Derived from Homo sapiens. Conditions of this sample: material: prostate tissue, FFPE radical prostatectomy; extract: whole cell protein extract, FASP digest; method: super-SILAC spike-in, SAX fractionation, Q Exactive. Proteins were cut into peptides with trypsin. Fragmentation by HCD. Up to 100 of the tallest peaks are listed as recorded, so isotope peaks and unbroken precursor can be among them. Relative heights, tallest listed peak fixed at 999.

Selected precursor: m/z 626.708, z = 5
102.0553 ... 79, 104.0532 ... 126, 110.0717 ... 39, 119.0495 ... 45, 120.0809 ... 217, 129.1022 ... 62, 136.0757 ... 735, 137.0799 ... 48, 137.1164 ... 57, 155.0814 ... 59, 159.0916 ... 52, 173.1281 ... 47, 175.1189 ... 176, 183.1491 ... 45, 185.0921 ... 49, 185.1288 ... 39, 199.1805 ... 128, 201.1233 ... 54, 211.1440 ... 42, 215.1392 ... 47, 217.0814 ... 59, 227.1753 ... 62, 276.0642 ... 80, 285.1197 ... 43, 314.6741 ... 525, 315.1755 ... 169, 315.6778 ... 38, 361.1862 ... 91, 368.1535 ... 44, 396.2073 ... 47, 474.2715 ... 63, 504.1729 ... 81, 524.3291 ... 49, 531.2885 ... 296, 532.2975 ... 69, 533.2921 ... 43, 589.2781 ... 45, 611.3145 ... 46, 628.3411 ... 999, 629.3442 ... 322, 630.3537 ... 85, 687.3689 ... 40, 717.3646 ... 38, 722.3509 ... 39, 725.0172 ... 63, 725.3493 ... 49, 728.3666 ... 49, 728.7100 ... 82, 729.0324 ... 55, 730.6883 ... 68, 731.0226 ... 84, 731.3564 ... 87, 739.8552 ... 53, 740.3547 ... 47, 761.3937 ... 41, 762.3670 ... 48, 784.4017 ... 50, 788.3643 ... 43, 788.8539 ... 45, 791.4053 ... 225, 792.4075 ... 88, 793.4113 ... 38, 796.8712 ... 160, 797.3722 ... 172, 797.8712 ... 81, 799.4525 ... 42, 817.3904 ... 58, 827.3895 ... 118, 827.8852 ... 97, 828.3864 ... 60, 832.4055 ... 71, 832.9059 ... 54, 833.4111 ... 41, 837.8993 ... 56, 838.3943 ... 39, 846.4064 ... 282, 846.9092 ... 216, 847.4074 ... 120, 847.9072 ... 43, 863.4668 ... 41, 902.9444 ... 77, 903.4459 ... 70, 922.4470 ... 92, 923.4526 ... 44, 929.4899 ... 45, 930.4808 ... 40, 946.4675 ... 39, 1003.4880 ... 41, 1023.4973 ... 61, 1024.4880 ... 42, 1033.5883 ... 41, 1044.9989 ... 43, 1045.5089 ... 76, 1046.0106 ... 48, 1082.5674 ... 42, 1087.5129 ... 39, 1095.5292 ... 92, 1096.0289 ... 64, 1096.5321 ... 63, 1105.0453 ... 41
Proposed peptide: C[Carbamidomethyl]DIDIRKDLYAN[Deamidated]NVLSGGTTMYPGIADR [fairly confident, 85%]; else C[Carbamidomethyl]DIDIRKDLYANN[Deamidated]VLSGGTTMYPGIADR [doubtful, 15%]
Mods: carbamidomethylation on C1 and deamidation on N12
Elemental formula: C133H213N37O46S2
Explained intensity: 69%
Cleavages seen: 16 of 27
Precursor neutral mass: 3128.504 Da
Residues the ladder does not order: C1-D2, I3-D4, I5-N12, A26-D27
Peak annotations, taking the likeliest candidate:
Imm-M 104.0532
Imm-Y 136.0757
Imm-Y isotope 137.0799
int(PG) 155.0814
int(LS-CO) 173.1281
y1 175.1189
int(IA) 185.1288
int(LS) 201.1233
b2 276.0642
y6 2+ 314.6741
y6 2+ isotope 315.1755
y6 2+ 2nd isotope 315.6778
y3 361.1862
y7 2+ 396.2073
y4 474.2715
b4 504.1729
y5 531.2885
y6-NH3 611.3145
y6 628.3411
y6 isotope 629.3442
b12 2+ 739.8552
b12 2+ isotope 740.3547
b13-NH3 2+ 788.3643
y7 791.4053
y7 isotope 792.4075
y7 2nd isotope 793.4113
b13 2+ 796.8712
b13 2+ isotope 797.3722
b13 2+ 2nd isotope 797.8712
y16-H2O 2+ 817.3904
b14-NH3 2+ 837.8993
b14-NH3 2+ isotope 838.3943
b14 2+ 846.4064
b14 2+ isotope 846.9092
b14 2+ 2nd isotope 847.4074
b14 2+ 3rd isotope 847.9072
b15 2+ 902.9444
b15 2+ isotope 903.4459
y8 922.4470
y8 isotope 923.4526
b16 2+ 946.4675
b18 2+ 1003.4880
y9 1023.4973
b19-H2O 2+ 1044.9989
b19-NH3 2+ 1045.5089
b19-NH3 2+ isotope 1046.0106
b20-H2O 2+ 1095.5292
b20-H2O 2+ isotope 1096.0289
b20-H2O 2+ 2nd isotope 1096.5321